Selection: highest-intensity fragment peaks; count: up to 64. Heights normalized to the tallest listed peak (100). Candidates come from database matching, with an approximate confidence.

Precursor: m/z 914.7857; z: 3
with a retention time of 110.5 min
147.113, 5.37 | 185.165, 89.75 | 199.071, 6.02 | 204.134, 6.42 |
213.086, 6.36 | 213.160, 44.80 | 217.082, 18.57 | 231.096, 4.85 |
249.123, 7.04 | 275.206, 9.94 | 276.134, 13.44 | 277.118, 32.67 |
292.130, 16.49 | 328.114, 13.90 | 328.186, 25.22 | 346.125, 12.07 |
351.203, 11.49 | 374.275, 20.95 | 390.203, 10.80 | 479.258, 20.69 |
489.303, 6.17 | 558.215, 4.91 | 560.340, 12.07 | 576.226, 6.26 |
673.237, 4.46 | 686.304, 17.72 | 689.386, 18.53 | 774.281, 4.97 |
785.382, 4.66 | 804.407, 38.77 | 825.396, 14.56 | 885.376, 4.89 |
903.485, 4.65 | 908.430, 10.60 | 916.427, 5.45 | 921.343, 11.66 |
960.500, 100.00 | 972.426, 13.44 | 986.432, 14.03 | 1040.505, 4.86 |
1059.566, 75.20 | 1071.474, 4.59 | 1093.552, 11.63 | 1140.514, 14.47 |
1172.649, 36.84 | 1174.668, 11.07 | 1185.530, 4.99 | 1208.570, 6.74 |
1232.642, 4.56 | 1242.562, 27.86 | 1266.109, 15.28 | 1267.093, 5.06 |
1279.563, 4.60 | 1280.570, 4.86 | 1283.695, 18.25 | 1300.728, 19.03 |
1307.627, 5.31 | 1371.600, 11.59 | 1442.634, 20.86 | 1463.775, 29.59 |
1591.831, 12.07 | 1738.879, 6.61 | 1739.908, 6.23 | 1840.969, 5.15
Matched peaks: 147.113 = y1 +K | 275.206 = y2 +K | 374.275 = y3 +V | 489.303 = y4 +D | 560.340 = y5 +A | 689.386 = y6 +E | 804.407 = y7 +D | 903.485 = y8 +V | 960.500 = y9 +G | 1059.566 = y10 +V | 1172.649 = y11 +I | 1463.775 = y13 +YQ | 1591.831 = y14 +Q | 213.160 = b2 +IV | 328.186 = b3 +D | 1279.563 = b11 | 1442.634 = b12 +Y | 1283.695 = y12-17 | 1040.505 = y18-18^2+ | 885.376 = b8-18 | 986.432 = b9-18 | 185.165 = a2 | 199.071 = int. DT-18 | 213.086 = int. TE-18 | 217.082 = int. DT | 231.096 = int. TE | 249.123 = int. TF | 276.134 = int. FQ | 292.130 = int. QY | 328.114 = int. DTE-18 | 346.125 = int. DTE | 1280.570 = b11 iso1
Proposed peptide: IVDTESEETFQYQIVGVDEADVKK [firm, 99%]
Chemical formula: C120H188N28O45; Theoretical neutral mass: 2741.3283 Da; Explained intensity: 67%; Bonds covered: 16 of 23; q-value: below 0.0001; Taxon: Bdellovibrio bacteriovorus

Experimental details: Sample conditions: organism: Bdellovibrio bacteriovorus; material: cells; extract: whole cell extract; method: Q Exactive, HCD, 120 min gradient. Proteolysis: trypsin. Acquired with HCD fragmentation.